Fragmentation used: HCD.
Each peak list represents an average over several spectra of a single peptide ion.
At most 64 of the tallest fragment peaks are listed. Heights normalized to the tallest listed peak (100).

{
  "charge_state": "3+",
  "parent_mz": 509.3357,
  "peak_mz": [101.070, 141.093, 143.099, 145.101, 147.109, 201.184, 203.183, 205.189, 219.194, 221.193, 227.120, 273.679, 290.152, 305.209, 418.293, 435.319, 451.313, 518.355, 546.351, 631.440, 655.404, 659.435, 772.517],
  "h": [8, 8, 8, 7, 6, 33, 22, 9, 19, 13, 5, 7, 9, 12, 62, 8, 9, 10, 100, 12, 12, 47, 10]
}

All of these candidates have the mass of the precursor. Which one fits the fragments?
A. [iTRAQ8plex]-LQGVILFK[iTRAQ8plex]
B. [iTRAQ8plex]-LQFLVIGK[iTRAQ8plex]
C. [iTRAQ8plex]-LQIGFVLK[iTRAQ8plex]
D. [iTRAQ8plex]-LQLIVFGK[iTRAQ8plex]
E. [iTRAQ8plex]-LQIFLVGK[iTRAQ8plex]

D ([iTRAQ8plex]-LQLIVFGK[iTRAQ8plex]). How many b and y ions does each candidate match? 3 for A, 3 for B, 4 for C, 6 for D and 4 for E.

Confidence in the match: 99%
What each peak is: 451.31 = y1, 655.40 = y3, 418.29 = b1, 546.35 = b2, 659.44 = b3, 772.52 = b4, 518.36 = a2, 631.44 = a3, 101.07 = imm(Q), 305.21 = intact tag